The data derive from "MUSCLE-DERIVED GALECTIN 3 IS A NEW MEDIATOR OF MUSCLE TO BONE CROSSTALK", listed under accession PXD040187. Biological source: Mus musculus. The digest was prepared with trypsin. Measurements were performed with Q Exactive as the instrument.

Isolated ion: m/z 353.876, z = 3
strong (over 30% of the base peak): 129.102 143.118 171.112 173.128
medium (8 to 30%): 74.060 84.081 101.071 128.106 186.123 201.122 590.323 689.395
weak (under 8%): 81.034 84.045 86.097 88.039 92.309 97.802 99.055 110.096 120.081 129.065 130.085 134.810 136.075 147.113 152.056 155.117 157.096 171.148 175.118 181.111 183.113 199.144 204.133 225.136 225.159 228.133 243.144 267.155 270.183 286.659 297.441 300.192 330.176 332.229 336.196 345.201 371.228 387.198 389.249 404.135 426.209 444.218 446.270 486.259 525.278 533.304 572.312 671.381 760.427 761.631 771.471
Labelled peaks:
| m/z | ion |
|---|---|
| 147.11 | y(1) +K |
| 74.06 | y(1)++ |
| 204.13 | y(2) +G |
| 332.23 | y(3) +K |
| 389.25 | y(4) +G |
| 446.27 | y(5) +G |
| 533.30 | y(6) +S |
| 267.16 | y(6)++ |
| 590.32 | y(7) +G |
| 689.40 | y(8) +V |
| 345.20 | y(8)++ |
| 760.43 | y(9) +A |
| 201.12 | b(2) +TV |
| 300.19 | b(3) +V |
| 371.23 | b(4) +A |
| 671.38 | b(8) |
| 129.10 | y(1)-H2O |
| 130.09 | y(1)-NH3 |
| 186.12 | y(2)-H2O |
| 572.31 | y(7)-H2O |
| 286.66 | y(7)-H2O++ |
| 336.20 | y(8)-H2O++ |
| 183.11 | b(2)-H2O |
| 173.13 | a(2) |
| 143.12 | int. VA-CO |
| 157.10 | int. VG |
| 171.11 | int. VA |
| 171.15 | int. VV-CO |
| 199.14 | int. VV |
| 228.13 | int. AVG |
| 243.14 | int. GGK |
| 330.18 | int. SGGK |
| 84.08 | imm(K-NH3) |
Ranking:
1. TVVAVGSGGKGK [0.99]
Formula: C45H82N14O15; Monoisotopic mass: 1058.6084 Da; Matched intensity: 82%; Bond coverage: 10 of 11